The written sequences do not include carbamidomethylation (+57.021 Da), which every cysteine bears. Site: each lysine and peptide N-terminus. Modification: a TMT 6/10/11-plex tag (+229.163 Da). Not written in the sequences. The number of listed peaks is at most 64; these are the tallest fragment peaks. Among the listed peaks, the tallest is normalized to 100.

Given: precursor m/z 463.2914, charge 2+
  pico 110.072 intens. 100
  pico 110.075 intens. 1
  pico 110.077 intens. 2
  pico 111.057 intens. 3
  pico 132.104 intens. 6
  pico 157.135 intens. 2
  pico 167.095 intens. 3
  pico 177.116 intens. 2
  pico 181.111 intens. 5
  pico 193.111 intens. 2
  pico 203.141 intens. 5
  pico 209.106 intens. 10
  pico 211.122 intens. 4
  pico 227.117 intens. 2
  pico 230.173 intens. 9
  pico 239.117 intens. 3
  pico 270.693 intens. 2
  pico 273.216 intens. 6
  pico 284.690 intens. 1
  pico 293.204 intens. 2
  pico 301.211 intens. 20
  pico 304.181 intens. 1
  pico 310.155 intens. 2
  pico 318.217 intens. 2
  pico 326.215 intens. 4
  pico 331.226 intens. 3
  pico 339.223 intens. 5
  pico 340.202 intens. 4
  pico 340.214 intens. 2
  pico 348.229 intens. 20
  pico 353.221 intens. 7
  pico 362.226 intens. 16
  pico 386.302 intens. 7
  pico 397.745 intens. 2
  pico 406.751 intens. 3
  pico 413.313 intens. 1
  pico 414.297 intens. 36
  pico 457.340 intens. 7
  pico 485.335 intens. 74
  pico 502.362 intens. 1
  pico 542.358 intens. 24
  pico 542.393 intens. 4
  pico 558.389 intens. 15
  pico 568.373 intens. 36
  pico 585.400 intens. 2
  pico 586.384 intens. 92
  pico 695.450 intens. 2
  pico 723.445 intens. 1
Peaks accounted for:
132.104 → y1
203.141 → y2
340.202 → y3
301.211 → b1
414.297 → b2
485.335 → b3
586.384 → b4
723.445 → b5
362.226 → b5^2
397.745 → b6^2
568.373 → b4-H2O
353.221 → b5-H2O^2
273.216 → a1
386.302 → a2
457.340 → a3
558.389 → a4
695.450 → a5
181.111 → internal HA-CO
209.106 → internal HA
211.122 → internal TH-CO
239.117 → internal TH
310.155 → internal ATH
110.072 → immonium H
230.173 → cleaved tag
Best hit: ALATHAL
P(correct): 98%
PTMs: only the fixed ones
Molecular formula: C39[13C]4H73N10[15N]O11
Calculated monoisotopic mass: 924.5596 Da
Intensity explained: 83%
Cleavages seen: 6 of 6
Species: Desulfitobacterium hafniense
Observed mass: 924.568 Da
Residues the ladder does not order: none

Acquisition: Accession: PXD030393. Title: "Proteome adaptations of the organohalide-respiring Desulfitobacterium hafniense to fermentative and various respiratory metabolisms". Sample species: Desulfitobacterium hafniense DCB-2. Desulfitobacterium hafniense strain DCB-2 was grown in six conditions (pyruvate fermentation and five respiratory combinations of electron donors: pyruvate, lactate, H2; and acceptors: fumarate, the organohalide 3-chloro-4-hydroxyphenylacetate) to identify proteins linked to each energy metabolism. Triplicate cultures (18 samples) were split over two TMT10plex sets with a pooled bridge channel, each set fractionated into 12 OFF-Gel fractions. Sample details: strain: DCB-2; material: cells; extract: OFF-Gel peptide fraction; fraction: 09. Peptides were generated by digestion with trypsin. Spectra were recorded on Orbitrap Fusion Lumos using HCD fragmentation.